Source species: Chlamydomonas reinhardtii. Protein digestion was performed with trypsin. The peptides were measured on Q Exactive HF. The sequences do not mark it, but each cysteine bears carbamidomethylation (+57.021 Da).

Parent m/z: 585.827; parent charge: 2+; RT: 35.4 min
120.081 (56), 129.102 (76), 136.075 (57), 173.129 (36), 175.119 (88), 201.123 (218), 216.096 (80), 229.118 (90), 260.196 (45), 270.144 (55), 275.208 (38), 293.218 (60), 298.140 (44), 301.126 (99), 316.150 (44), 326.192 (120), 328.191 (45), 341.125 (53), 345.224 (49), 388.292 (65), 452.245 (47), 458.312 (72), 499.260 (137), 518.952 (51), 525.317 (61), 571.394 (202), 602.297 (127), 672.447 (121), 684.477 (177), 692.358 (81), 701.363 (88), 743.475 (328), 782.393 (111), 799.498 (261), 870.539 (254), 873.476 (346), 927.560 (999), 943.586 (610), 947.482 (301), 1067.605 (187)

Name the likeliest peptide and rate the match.
NEGADILIVAR [confident, 99%]

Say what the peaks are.
175.12: y1; 345.22: y3; 458.31: y4; 571.39: y5; 684.48: y6; 799.50: y7; 870.54: y8; 927.56: y9; 216.10: a2

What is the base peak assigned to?
The signal at m/z 927.560 corresponds to y9, namely the last 9 residues (GADILIVAR), charge 1+.

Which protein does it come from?
Isocitrate lyase (CHLRE_03g149250v5, A0A2K3DVM0), residues 196 to 206.